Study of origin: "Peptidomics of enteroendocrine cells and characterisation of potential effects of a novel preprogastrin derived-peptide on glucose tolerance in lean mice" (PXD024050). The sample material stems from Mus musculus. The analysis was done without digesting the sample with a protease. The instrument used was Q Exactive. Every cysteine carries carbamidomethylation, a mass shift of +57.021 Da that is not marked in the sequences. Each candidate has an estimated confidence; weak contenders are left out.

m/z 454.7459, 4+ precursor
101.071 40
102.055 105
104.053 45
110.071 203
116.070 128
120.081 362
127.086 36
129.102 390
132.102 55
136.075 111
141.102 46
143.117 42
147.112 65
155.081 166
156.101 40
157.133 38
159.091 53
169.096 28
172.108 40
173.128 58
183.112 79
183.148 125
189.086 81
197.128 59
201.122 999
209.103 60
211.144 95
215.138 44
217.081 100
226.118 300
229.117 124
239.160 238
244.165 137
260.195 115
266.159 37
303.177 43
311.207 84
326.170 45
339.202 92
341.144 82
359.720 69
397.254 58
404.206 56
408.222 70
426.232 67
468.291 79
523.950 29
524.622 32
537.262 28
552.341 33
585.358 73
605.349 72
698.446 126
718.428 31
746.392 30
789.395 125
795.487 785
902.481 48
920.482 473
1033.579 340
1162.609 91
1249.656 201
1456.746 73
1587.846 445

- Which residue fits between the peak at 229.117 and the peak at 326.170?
  The observed gap, 97.053, agrees with the residue mass of proline (P), 97.053.

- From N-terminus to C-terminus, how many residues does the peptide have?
  Its length is 17 residues.

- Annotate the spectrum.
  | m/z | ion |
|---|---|
| 132.102 | y1 |
| 260.195 | y2 |
| 397.254 | y3 |
| 468.291 | y4 |
| 605.349 | y5 |
| 303.177 | y5(2+) |
| 718.428 | y6 |
| 359.720 | y6(2+) |
| 920.482 | y8 |
| 1033.579 | y9 |
| 1162.609 | y10 |
| 1249.656 | y11 |
| 1587.846 | y15 |
| 229.117 | b2 |
| 326.170 | b3 |
| 408.222 | y7-H2O(2+) |
| 902.481 | y8-H2O |
| 201.122 | a2 |
| 127.086 | int. PG-CO |
| 155.081 | int. PG |
| 183.148 | int. LP-CO |
| 189.086 | int. SE-CO |
| 209.103 | int. HA |
| 211.144 | int. LP |
| 217.081 | int. SE |
| 226.118 | int. PGA |
| 266.159 | int. HK |
| 339.202 | int. LPGA |
| 426.232 | int. PGALS |
| 102.055 | immonium E |
| 110.071 | immonium H |

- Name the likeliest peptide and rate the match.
  1. DLPGALSELSDLHAHKL | 99%

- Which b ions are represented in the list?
  b2 and b3.

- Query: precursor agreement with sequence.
  Theoretical m/z = 454.7454, thus error = +1.0 ppm.

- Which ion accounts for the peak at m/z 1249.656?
  m/z 1249.656 is labelled y11, which refers to the last 11 residues (SELSDLHAHKL), charge 1+.